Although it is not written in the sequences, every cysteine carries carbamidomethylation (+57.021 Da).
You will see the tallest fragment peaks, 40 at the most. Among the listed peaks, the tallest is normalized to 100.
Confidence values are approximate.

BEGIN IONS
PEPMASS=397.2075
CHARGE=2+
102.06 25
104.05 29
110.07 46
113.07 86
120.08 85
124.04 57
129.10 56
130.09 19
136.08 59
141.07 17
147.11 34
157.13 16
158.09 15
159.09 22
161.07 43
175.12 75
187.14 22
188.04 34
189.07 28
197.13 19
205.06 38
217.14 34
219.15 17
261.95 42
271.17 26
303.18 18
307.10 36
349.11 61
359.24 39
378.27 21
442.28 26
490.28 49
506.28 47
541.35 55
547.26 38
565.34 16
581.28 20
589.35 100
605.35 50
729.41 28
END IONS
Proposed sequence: GM[Oxidation]VMALR (confidence 0.80) / GMVM[Oxidation]ALR (confidence 0.20)
Same sequence; the site is what is uncertain.
Source protein: Acetyl-CoA carboxylase, putative (Tb08.10K10.720, Q57YR7)
Matched peaks (best match): 175.12 = y1, 359.24 = y3, 490.28 = y4, 589.35 = y5, 205.06 = b2, 158.09 = y1-NH3, 141.07 = b2-CH4SO, 104.05 = imm. M

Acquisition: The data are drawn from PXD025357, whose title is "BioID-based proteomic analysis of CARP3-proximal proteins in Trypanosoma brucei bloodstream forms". Sample: Trypanosoma brucei. The sample: material: cells; time: bloodstream form. Digest: trypsin. Note that the instrument was Q Exactive. The peak lists were processed by MaxQuant, which moves fragments of known charge to their 1+ m/z.